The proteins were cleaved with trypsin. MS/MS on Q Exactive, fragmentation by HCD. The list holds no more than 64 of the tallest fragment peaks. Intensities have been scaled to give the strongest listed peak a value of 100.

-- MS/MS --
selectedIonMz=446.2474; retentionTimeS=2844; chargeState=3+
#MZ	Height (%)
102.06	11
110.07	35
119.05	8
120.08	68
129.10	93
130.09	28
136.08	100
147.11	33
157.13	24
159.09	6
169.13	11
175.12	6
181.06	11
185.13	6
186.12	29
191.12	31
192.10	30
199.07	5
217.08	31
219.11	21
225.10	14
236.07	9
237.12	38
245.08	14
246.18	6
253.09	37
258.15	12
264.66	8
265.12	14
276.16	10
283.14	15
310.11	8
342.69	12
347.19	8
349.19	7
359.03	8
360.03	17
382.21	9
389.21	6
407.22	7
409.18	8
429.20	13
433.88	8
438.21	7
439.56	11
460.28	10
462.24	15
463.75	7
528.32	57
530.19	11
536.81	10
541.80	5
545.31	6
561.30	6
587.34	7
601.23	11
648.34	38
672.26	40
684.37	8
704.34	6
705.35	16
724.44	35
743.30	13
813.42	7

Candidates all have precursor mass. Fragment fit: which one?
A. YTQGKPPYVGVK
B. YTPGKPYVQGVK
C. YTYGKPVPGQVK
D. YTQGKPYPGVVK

C
The counts of b and y ions that match are 5 for A, 5 for B, 8 for C and 5 for D.

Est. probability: 99%
Peak labels: 147.11 -> y1, 246.18 -> y2, 528.32 -> y5, 264.66 -> y5++, 724.44 -> y7, 536.81 -> y10++, 587.34 -> y11++, 265.12 -> b2, 129.10 -> y1-H2O, 130.09 -> y1-NH3, 237.12 -> a2, 283.14 -> PGQ internal, 349.19 -> YGK internal, 382.21 -> VPGQ internal, 136.08 -> Y immonium